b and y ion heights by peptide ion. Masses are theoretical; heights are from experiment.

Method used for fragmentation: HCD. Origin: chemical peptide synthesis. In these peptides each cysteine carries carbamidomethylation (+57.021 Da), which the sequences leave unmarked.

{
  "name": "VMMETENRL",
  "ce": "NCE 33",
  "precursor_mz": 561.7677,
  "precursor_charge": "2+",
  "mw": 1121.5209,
  "msms": [[231.116, 26.0, "b2"], [288.203, 1.0, "y2"], [362.157, 1.0, "b3"], [402.246, 9.0, "y3"], [446.713, 2.0, "y7^2"], [531.289, 7.0, "y4"], [632.336, 34.0, "y5"], [761.379, 44.0, "y6"], [892.419, 100.0, "y7"], [1023.460, 18.0, "y8"]]
}

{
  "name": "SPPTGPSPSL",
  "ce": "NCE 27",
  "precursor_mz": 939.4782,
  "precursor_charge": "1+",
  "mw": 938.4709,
  "msms": [[185.092, 8.0, "b2"], [282.145, 4.0, "b3"], [316.187, 28.0, "y3"], [383.193, 5.0, "b4"], [403.219, 3.0, "y4"], [440.214, 18.0, "b5"], [500.271, 35.0, "y5"], [537.267, 7.0, "b6"], [557.293, 52.0, "y6"], [624.299, 59.0, "b7"], [658.341, 4.0, "y7"], [721.352, 5.0, "b8"], [755.393, 100.0, "y8"], [808.384, 19.0, "b9"], [852.446, 47.0, "y9"]]
}

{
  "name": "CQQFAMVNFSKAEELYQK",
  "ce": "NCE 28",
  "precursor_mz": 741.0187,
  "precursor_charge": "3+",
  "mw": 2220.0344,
  "msms": [[147.113, 22.7, "y1"], [275.171, 4.5, "y2"], [289.096, 86.4, "b2"], [417.155, 40.9, "b3"], [438.235, 9.1, "y3"], [548.288, 4.5, "y9^2"], [551.319, 4.5, "y4"], [564.224, 9.1, "b4"], [678.843, 27.3, "y11^2"], [680.361, 13.6, "y5"], [728.378, 31.8, "y12^2"], [766.301, 9.1, "b6"], [793.898, 50.0, "y13^2"], [809.404, 9.1, "y6"], [829.416, 90.9, "y14^2"], [880.441, 36.4, "y7"], [902.951, 86.4, "y15^2"], [966.980, 100.0, "y16^2"], [1095.568, 18.2, "y9"], [1242.636, 4.5, "y10"], [1356.679, 9.1, "y11"]]
}

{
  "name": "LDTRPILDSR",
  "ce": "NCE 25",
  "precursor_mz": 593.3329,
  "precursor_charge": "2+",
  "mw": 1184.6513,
  "msms": [[175.119, 1.0, "y1"], [262.151, 56.0, "y2"], [479.277, 100.0, "y8^2"], [486.267, 2.0, "b4"], [506.277, 1.0, "b9^2"], [696.404, 12.0, "b6"], [700.399, 4.0, "y6"], [924.515, 31.0, "b8"]]
}

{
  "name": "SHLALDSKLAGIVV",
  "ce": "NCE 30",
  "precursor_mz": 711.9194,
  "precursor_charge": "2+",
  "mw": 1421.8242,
  "msms": [[118.086, 6.0, "y1"], [217.155, 25.0, "y2"], [225.098, 100.0, "b2"], [338.182, 62.0, "b3"], [387.260, 2.0, "y4"], [409.219, 31.0, "b4"], [518.793, 3.0, "b10^2"], [522.303, 17.0, "b5"], [547.304, 17.0, "b11^2"], [603.846, 30.0, "b12^2"], [637.330, 13.0, "b6"], [653.380, 14.0, "b13^2"], [668.403, 4.0, "y13^2"], [724.362, 5.0, "b7"], [786.508, 5.0, "y8"], [852.457, 6.0, "b8"], [901.535, 7.0, "y9"], [965.541, 6.0, "b9"], [1014.619, 8.0, "y10"], [1036.579, 6.0, "b10"], [1085.656, 15.0, "y11"], [1093.600, 7.0, "b11"], [1198.741, 13.0, "y12"], [1206.684, 12.0, "b12"]]
}

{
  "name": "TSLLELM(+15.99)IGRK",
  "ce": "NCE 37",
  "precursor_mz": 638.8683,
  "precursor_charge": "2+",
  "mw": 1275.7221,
  "msms": [[147.113, 6.5, "y1"], [189.087, 72.6, "b2"], [302.171, 59.7, "b3"], [303.214, 8.1, "y2"], [310.681, 1.6, "y5^2"], [360.235, 33.9, "y3"], [367.223, 9.7, "y6^2"], [415.255, 12.9, "b4"], [431.744, 8.1, "y7^2"], [473.319, 43.6, "y4"], [488.286, 21.0, "y8^2"], [544.298, 8.1, "b5"], [544.828, 9.7, "y9^2"], [588.344, 6.5, "y10^2"], [620.355, 45.2, "y5"], [657.382, 1.6, "b6"], [733.439, 74.2, "y6"], [862.482, 100.0, "y7"], [975.566, 61.3, "y8"], [1088.650, 16.1, "y9"], [1175.682, 3.2, "y10"]]
}

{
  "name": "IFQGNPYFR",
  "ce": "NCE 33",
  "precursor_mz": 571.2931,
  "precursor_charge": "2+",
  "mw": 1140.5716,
  "msms": [[175.119, 12.0, "y1"], [261.160, 10.0, "b2"], [291.655, 7.0, "y4^2"], [322.187, 7.0, "y2"], [389.218, 2.0, "b3"], [441.217, 2.0, "y7^2"], [485.251, 6.0, "y3"], [582.303, 37.0, "y4"], [696.346, 11.0, "y5"], [753.368, 61.0, "y6"], [881.426, 100.0, "y7"]]
}

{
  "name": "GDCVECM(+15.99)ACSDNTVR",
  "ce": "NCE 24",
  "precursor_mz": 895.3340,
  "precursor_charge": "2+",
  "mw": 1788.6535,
  "msms": [[175.119, 31.6, "y1"], [274.187, 14.0, "y2"], [333.086, 61.4, "b3"], [375.235, 15.8, "y3"], [432.155, 29.8, "b4"], [489.278, 22.8, "y4"], [561.197, 26.3, "b5"], [604.305, 14.0, "y5"], [615.239, 15.8, "y10^2"], [691.337, 45.6, "y6"], [721.228, 10.5, "b6"], [729.294, 22.8, "y12^2"], [809.310, 31.6, "y13^2"], [851.368, 68.4, "y7"], [868.263, 14.0, "b7"], [922.405, 64.9, "y8"], [939.300, 17.5, "b8"], [1069.440, 49.1, "y9"], [1099.331, 8.8, "b9"], [1229.471, 94.7, "y10"], [1301.390, 10.5, "b11"], [1358.513, 100.0, "y11"]]
}

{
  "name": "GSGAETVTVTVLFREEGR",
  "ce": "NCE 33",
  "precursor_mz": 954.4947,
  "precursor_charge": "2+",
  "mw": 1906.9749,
  "msms": [[175.119, 55.9, "y1"], [202.082, 13.6, "b3"], [232.140, 100.0, "y2"], [273.119, 25.4, "b4"], [361.183, 45.8, "y3"], [402.162, 16.9, "b5"], [490.226, 28.8, "y4"], [503.210, 18.6, "b6"], [603.336, 15.3, "y10^2"], [653.859, 15.3, "y11^2"], [753.917, 79.6, "y13^2"], [793.395, 11.9, "y6"], [818.439, 23.7, "y14^2"], [853.957, 13.6, "y15^2"], [882.468, 25.4, "y16^2"], [906.479, 13.6, "y7"], [1106.595, 39.0, "y9"], [1205.664, 18.6, "y10"], [1306.711, 37.3, "y11"], [1506.828, 15.3, "y13"], [1547.806, 18.6, "b15"], [1676.849, 30.5, "b16"]]
}

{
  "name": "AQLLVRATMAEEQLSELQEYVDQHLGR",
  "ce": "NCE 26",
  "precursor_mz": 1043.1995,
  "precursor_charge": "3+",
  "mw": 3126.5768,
  "msms": [[175.119, 14.0, "y1"], [200.103, 29.0, "b2"], [232.140, 69.0, "y2"], [305.675, 3.0, "y5^2"], [313.187, 24.0, "b3"], [345.224, 35.0, "y3"], [363.188, 3.0, "y6^2"], [412.722, 6.0, "y7^2"], [426.271, 12.0, "b4"], [427.266, 3.0, "b8^2"], [482.283, 51.0, "y4"], [492.787, 4.0, "b9^2"], [494.254, 20.0, "y8^2"], [525.340, 6.0, "b5"], [528.305, 6.0, "b10^2"], [558.775, 12.0, "y9^2"], [592.826, 19.0, "b11^2"], [610.342, 67.0, "y5"], [622.805, 22.0, "y10^2"], [657.348, 25.0, "b12^2"], [679.347, 25.0, "y11^2"], [681.441, 14.0, "b6"], [721.377, 67.0, "b13^2"], [725.369, 89.0, "y6"], [743.868, 12.0, "y12^2"], [752.478, 12.0, "b7"], [777.919, 47.0, "b14^2"], [787.384, 21.0, "y13^2"], [821.435, 17.0, "b15^2"], [824.437, 67.0, "y7"], [843.926, 16.0, "y14^2"], [853.525, 27.0, "b8"], [885.956, 20.0, "b16^2"], [907.955, 7.0, "y15^2"], [942.498, 13.0, "b17^2"], [972.477, 7.0, "y16^2"], [984.566, 45.0, "b9"], [987.501, 94.0, "y8"], [1006.528, 8.0, "b18^2"], [1036.998, 7.0, "y17^2"], [1055.603, 40.0, "b10"], [1071.049, 21.0, "b19^2"], [1072.516, 6.0, "y18^2"], [1116.543, 100.0, "y9"], [1152.581, 5.0, "b20^2"], [1184.646, 48.0, "b11"], [1188.560, 2.0, "y20^2"], [1202.115, 5.0, "b21^2"], [1224.079, 3.0, "y21^2"], [1244.602, 96.0, "y10"], [1259.628, 5.0, "b22^2"], [1302.130, 2.0, "y22^2"], [1313.688, 45.0, "b12"], [1323.658, 5.0, "b23^2"], [1351.664, 2.0, "y23^2"], [1357.686, 43.0, "y11"], [1392.187, 13.0, "b24^2"], [1408.206, 2.0, "y24^2"], [1441.747, 36.0, "b13"], [1448.729, 13.0, "b25^2"], [1464.748, 4.0, "y25^2"], [1477.240, 3.0, "b26^2"], [1486.729, 22.0, "y12"], [1554.831, 28.0, "b14"], [1573.760, 43.0, "y13"], [1641.863, 10.0, "b15"], [1686.845, 9.0, "y14"], [1770.906, 14.0, "b16"], [1814.903, 3.0, "y15"], [1883.990, 11.0, "b17"]]
}